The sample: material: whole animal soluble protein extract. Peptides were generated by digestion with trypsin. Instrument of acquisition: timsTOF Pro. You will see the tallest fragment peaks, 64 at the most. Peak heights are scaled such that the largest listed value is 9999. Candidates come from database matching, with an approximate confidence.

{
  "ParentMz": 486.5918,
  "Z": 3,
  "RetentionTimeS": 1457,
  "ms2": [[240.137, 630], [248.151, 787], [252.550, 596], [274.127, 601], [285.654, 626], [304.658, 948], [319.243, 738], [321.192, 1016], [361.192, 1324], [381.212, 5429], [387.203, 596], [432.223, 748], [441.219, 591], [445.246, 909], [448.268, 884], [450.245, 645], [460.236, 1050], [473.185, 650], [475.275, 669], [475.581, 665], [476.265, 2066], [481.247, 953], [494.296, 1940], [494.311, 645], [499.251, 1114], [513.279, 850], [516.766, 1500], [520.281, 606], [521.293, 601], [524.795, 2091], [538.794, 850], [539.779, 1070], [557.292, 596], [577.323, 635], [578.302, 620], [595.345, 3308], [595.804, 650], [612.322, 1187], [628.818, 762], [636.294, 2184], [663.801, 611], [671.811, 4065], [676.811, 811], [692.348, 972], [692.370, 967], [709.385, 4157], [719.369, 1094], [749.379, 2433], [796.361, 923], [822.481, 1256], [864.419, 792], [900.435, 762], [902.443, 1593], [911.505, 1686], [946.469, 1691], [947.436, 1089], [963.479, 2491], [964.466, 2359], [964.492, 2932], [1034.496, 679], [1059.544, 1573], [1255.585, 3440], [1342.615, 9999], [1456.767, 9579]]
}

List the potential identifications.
{"[-17.0265]-QKVHC[+57.0215]LNTLFSK": "high, 99%"}

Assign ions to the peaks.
{"b2+": 240.137, "b3-H2O+": 321.192, "y3+": 381.212, "a4+": 448.268, "b4+": 476.265, "y4+": 494.296, "y5+": 595.345, "b5+": 636.294, "y6-NH3+": 692.370, "y6+": 709.385, "b6+": 749.379, "y7+": 822.481, "b8-H2O+": 946.469, "b8-NH3+": 947.436, "b8+": 964.466, "y8-H2O+": 964.492, "b9-H2O+": 1059.544}

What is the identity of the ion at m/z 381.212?
m/z 381.212: y3+, the last 3 residues (FSK), charge 1+.

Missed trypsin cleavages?
Yes, 1: after K2.

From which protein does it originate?
RNA helicase (XAT740_LOCUS57654, A0A816FSI2, Adineta ricciae), residues 312 to 323 (not unique: other genes encoding it, 11).